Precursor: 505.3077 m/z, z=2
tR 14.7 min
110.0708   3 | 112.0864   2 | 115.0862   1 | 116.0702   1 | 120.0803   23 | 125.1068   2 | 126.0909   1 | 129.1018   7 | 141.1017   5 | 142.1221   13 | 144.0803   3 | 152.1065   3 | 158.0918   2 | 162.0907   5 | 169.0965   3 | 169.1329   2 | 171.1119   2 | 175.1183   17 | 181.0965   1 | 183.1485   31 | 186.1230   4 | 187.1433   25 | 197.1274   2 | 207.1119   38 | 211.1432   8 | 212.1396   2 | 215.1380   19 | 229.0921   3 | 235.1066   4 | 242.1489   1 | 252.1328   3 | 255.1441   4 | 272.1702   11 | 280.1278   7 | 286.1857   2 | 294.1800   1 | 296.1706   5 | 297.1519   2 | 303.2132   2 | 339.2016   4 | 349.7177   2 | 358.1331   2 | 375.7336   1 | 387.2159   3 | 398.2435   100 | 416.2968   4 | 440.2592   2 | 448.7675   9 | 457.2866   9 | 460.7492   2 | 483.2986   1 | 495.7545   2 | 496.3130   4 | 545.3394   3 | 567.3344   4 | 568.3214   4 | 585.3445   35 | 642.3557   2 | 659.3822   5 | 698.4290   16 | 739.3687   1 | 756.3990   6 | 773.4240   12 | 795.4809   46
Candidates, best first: {"ITPIQK(+57.02)PR": "90%"}
Modifications: carbamidomethylation on K6; Elemental formula: C45H80N14O12; Calculated monoisotopic mass: 1008.6080 Da; Mass error: -7.1 ppm; Bond coverage: 7 of 7; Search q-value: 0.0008; Protein's organism: Homo sapiens; Observed mass: 1008.601 Da; Order not fixed by the main ion series: none
Fragment annotation: 112.0864 = immonium R-NH3, 158.0918 = y_1-NH3, 175.1183 = y_1, 183.1485 = int(PI-CO), 187.1433 = a_2, 197.1274 = b_2-H2O, 211.1432 = int(PI), 215.1380 = b_2, 242.1489 = int(IQ), 255.1441 = y_2-NH3, 272.1702 = y_2, 294.1800 = b_3-H2O, 339.2016 = int(PIQ), 349.7177 = y_5++, 398.2435 = y_6++, 440.2592 = y_3-NH3, 448.7675 = y_7++, 457.2866 = y_3, 567.3344 = y_4-H2O, 568.3214 = y_4-NH3, 585.3445 = y_4, 698.4290 = y_5, 795.4809 = y_6

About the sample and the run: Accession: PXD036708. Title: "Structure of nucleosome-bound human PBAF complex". Organism of origin: Homo sapiens. Cleavage enzyme: trypsin. The mass spectrometer used was Q Exactive, with HCD as the fragmentation method.